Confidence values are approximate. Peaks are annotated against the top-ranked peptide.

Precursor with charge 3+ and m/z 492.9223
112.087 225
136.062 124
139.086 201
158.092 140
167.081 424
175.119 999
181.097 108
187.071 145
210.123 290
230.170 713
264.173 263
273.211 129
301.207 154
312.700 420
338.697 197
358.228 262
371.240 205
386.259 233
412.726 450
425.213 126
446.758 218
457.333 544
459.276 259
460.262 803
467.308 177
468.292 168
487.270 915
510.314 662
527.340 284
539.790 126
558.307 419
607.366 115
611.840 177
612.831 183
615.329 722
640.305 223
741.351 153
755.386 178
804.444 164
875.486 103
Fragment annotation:
175.119 → y(1)
527.340 → y(4)
264.173 → y(4)++
312.700 → y(5)++
301.207 → b(1)
358.228 → b(2)
487.270 → b(3)
558.307 → b(4)
615.329 → b(5)
158.092 → y(1)-NH3
510.314 → y(4)-NH3
607.366 → y(5)-NH3
446.758 → y(9)-H3PO4++
539.790 → y(11)-H3PO4++
755.386 → b(7)-H3PO4
273.211 → a(1)
459.276 → a(3)
460.262 → precursor-H3PO4+++
187.071 → internal GE
112.087 → imm. R-NH3
230.170 → whole tag
Suggested sequence: [+229.1629]-AGEAGAS[+79.9663]PPVRR, 0.99
Chemical formula: C56[13C]4H103N19[15N]O21P; Theoretical neutral mass: 1475.7449 Da; Matched intensity: 66%; Protein match: Beta-2-syntrophin (SNTB2, Q13425); Taxon: Homo sapiens; Observed mass: 1475.745 Da; Peptide ends: one end was not made by the enzyme; Stretches of unproven order: A6-S7, P9-R11

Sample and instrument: The sample is from Homo sapiens. Enzyme used for proteolysis: trypsin. These spectra were measured on Q Exactive.